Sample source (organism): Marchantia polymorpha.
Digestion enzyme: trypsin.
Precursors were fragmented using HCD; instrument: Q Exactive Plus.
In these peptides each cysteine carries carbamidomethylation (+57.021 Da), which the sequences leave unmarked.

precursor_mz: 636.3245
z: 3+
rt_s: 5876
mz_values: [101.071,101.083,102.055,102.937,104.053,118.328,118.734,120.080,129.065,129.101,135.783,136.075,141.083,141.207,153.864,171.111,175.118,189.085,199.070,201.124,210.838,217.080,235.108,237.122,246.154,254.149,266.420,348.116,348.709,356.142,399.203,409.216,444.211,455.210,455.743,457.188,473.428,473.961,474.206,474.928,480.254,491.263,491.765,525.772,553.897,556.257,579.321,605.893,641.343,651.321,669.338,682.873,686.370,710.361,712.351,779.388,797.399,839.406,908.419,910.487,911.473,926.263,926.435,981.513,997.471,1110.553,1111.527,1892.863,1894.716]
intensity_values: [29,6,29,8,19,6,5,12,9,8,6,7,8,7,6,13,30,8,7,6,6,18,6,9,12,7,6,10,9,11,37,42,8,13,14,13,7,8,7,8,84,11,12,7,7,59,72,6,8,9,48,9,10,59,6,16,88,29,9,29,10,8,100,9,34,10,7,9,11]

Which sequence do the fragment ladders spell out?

The precursor is at m/z 636.3245, its charge is 3+, and its neutral mass is 1905.952 Da.

y series (read from the C-terminus; start 19.018, water plus a proton):
y1 175.118: +156.100 = R
y2 246.154: +71.036 = A
y3 409.216: +163.062 = Y
y4 480.254: +71.038 = A
y5 579.321: +99.067 = V
y6 710.361: +131.040 = M
y7 839.406: +129.045 = E
y8 926.435: +87.029 = S
y9 997.471: +71.036 = A
y10 1110.553: +113.082 = L/I
Step from the last y ion to MH+: 796.41 = unidentified residues

Starting from a proton (1.007), the b series reads from the N-terminus:
b? 457.188: +456.181 = unidentified residues
b? 556.257: +99.069 = V
b? 669.338: +113.081 = L/I
b? 797.399: +128.061 = Q
b? 910.487: +113.088 = L/I
b? 981.513: +71.026 = A

Putting the steps together: [gap 456.181]VLQLASEMVAYAR. This is not a full sequence. L stands for leucine or isoleucine, which have the same mass.

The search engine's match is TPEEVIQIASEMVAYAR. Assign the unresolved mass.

456.181 Da is TPEE, whose residues add up to 456.186.
The whole peptide comes to 1905.951 Da, against 1905.952 measured.

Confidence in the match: 0.98
Annotated peaks:
  101.071 Q immonium
  102.055 E immonium
  104.053 M immonium
  136.075 Y immonium
  171.111 a2
  175.118 y1
  189.085 SE-CO internal
  199.070 SE-H2O internal
  217.080 SE internal
  235.108 AY internal
  246.154 y2
  356.142 PEE internal
  409.216 y3
  455.210 y8-NH3++
  457.188 b4
  480.254 y4
  556.257 b5
  579.321 y5
  641.343 a6
  669.338 b6
  710.361 y6
  779.388 b7-H2O
  797.399 b7
  839.406 y7
  908.419 y8-H2O
  910.487 b8
  926.435 y8
  981.513 b9
  997.471 y9
  1110.553 y10